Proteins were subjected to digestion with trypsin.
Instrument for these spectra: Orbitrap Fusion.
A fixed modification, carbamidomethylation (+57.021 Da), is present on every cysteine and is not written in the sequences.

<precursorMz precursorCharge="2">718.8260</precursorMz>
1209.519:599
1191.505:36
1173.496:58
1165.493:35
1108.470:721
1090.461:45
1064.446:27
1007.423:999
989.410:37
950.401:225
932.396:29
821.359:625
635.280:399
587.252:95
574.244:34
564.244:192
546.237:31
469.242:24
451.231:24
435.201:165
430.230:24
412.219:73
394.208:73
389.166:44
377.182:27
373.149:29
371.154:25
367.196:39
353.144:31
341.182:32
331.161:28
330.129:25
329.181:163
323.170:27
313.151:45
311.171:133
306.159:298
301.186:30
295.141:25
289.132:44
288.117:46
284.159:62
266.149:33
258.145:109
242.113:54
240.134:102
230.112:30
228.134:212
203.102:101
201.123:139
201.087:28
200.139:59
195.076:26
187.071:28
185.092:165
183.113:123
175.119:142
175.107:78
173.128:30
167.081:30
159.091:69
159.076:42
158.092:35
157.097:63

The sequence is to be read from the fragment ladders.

Precursor at m/z 718.8260 and 2+, hence neutral mass 1435.637 Da.

Series: y; read from: C-terminus; start: water plus a proton (19.018):
y1 175.119: +156.101 = R
y2 306.159: +131.040 = M
y3 435.201: +129.042 = E
y4 564.244: +129.043 = E
y5 635.280: +71.036 = A
y6 821.359: +186.079 = W
y7 950.401: +129.042 = E
y8 1007.423: +57.022 = G
y9 1108.470: +101.047 = T
y10 1209.519: +101.049 = T
Mass difference, last y ion to MH+: 227.13 = a gap that fits A + R, or L/I + N, or Q + V (order open)

b ions, from the N-terminus, starting at a proton (1.007):
b(n) 228.134: +227.127 = a gap that fits A + R, or L/I + N, or Q + V (order open)
b(n) 329.181: +101.047 = T
b(n) 430.230: +101.049 = T

Putting the steps together: [227.127 Da]TTGEWAEEMR. This is not a full sequence.

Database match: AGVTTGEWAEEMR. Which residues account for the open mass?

227.127 Da is AGV, whose residues add up to 227.127.
The whole peptide comes to 1435.640 Da, against 1435.637 measured.

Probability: 99%
Identified fragments:
ion	m/z
y1	175.12
y2	306.16
y3	435.20
y4	564.24
y5	635.28
y6	821.36
y7	950.40
y8	1007.42
y9	1108.47
y10	1209.52
b3	228.13
b4	329.18
b5	430.23
y1-NH3	158.09
y2-NH3	289.13
y4-H2O	546.24
y7-H2O	932.40
y8-H2O	989.41
y9-H2O	1090.46
y10-H2O	1191.51
b4-H2O	311.17
b5-H2O	412.22
b6-H2O	469.24
a3	200.14
a4	301.19
int. GV	157.10
int. TG	159.08
int. VT-CO	173.13
int. TT-CO	175.11
int. VT-H2O	183.11
int. TT-H2O	185.09
int. GE	187.07
int. AE	201.09
int. VT	201.12
int. TT	203.10
int. GVT-H2O	240.13
int. GVT	258.15
int. TGE	288.12
int. AEE	330.13
int. GEW	373.15
int. TTGE	389.17
imm W	159.09